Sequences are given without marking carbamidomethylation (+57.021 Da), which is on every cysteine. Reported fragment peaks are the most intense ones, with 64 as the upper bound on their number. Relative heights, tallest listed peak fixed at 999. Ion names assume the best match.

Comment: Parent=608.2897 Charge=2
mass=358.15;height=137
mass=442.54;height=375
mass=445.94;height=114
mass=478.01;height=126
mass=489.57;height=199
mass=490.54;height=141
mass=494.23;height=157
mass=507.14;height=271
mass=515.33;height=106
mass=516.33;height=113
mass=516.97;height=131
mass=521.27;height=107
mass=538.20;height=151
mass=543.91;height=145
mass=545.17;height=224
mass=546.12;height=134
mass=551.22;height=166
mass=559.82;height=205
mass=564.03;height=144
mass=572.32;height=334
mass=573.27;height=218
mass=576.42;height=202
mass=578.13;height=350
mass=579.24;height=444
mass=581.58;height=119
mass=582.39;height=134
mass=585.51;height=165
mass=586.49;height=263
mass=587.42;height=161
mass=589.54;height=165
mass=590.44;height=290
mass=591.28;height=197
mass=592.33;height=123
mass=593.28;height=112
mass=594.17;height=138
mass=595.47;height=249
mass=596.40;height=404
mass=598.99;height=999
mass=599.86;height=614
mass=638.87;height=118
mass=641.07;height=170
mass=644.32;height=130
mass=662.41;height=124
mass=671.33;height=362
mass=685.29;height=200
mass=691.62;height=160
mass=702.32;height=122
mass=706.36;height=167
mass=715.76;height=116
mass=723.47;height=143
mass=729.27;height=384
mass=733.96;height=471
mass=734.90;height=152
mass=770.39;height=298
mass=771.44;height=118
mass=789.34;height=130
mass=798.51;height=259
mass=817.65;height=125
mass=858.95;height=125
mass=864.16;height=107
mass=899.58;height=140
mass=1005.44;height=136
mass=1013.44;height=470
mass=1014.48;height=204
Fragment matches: 572.32 [y(4)], 671.33 [y(5)], 770.39 [y(6)], 1013.44 [y(8)], 545.17 [b(5)], 644.32 [b(6)], 598.99 [precursor-H2O++], 771.44 [y(6) 13C], 1014.48 [y(8) 13C]
Likeliest peptide: AMNEVVDFYK (firm)
Modified residues: none
Formula: C55H82N12O17S
Precursor error: +0.6 ppm
Cleavages seen: 4 of 9
Organism: Ceratopteris richardii
Measured neutral mass: 1214.565 Da
Residues the ladder does not order: A1-M2, N3-E4, D7-K10

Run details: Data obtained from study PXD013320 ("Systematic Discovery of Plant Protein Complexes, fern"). Sample origin: Ceratopteris richardii. Enzymatic digestion was performed using trypsin. The measurements were made on Orbitrap Fusion. Fragments were measured at unit resolution, so match them within 0.5 m/z.